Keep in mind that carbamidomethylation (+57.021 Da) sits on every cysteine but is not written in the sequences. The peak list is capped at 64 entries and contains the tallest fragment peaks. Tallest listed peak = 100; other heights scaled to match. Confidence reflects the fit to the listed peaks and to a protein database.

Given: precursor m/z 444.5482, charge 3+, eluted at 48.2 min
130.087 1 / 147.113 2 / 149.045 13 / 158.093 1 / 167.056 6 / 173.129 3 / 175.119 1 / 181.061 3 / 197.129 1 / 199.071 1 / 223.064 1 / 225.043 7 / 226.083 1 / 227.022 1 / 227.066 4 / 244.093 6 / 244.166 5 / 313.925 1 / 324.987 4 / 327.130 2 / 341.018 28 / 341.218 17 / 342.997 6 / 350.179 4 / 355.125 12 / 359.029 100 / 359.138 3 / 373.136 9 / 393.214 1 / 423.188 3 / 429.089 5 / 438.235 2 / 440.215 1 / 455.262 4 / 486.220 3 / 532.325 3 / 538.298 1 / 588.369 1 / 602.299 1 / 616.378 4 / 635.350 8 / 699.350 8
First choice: EDQIFPM[Oxidation]NPPK (confident)
Mods: oxidation on M7
Error: +0.0 ppm
Share of listed intensity explained: 29%
Protein match: Myosin-2 (Myh2, G3UW82)
Residues: 74-84
Taxon: Mus musculus
Measured neutral mass: 1330.623 Da
Assignments: 147.113: y(1) +K, 244.166: y(2) +P, 341.218: y(3) +P, 455.262: y(4) +N, 602.299: y(5) +M[Oxidation], 699.350: y(6) +P, 350.179: y(6) 2+, 373.136: b(3) +EDQ, 486.220: b(4) +I, 130.087: y(1)-NH3, 438.235: y(4)-NH3, 538.298: y(5)-CH4SO, 635.350: y(6)-CH4SO, 227.066: b(2)-H2O, 355.125: b(3)-H2O, 359.138: internal PM[Oxidation]N

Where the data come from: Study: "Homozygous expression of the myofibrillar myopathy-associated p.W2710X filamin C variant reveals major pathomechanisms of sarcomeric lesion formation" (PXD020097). Source organism: Mus musculus. Recorded for this sample: material: soleus muscle fiber sarcoplasm, laser-microdissected; extract: tryptic digest. The digesting enzyme was trypsin. Run on Q Exactive.